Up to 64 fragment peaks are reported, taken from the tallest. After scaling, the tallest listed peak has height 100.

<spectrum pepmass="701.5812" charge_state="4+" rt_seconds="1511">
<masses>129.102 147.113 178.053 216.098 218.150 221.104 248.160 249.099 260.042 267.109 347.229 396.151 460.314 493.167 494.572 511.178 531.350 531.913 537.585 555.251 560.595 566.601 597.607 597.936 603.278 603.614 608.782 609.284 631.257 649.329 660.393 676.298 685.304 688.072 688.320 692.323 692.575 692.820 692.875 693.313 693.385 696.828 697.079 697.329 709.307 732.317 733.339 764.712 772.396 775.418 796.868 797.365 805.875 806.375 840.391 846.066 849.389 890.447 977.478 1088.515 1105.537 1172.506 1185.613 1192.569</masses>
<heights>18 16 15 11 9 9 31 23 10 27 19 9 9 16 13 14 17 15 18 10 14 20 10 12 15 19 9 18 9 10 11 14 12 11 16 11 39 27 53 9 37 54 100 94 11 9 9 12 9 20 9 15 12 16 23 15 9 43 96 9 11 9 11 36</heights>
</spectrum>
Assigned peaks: 147.113 = y1 +K, 248.160 = y2 +T, 347.229 = y3 +V, 460.314 = y4 +L, 531.350 = y5 +A, 660.393 = y6 +E, 775.418 = y7 +D, 890.447 = y8 +D, 977.478 = y9 +S, 1105.537 = y10 +Q, 1192.569 = y11 +S, 267.109 = b2 +EH, 396.151 = b3 +E, 511.178 = b4 +D, 129.102 = y1-H2O, 1088.515 = y10-NH3, 249.099 = b2-H2O, 493.167 = b4-H2O, 797.365 = b14-H2O++, 697.079 = prec-H2O++++, 216.098 = internal QS, 697.329 = prec-H2O++++ isotope
Top hit: EHEDSKAANSK[Carboxymethyl]DIQSQSDDEALVTK
Estimated confidence: very low
Could also be: EHEDSK[Carboxymethyl]AANSKDIQSQSDDEALVTK [very low]
Observed mass: 2802.296 Da

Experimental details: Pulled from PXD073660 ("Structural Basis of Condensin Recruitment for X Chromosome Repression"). The sample was obtained from Caenorhabditis elegans. Sample conditions: treatment: BS3 cross-linking; dose: 0.5 mM BS3; extract: in-gel trypsin digest of cross-linked bands. For digestion, trypsin was used. MS/MS acquired on Orbitrap Ascend.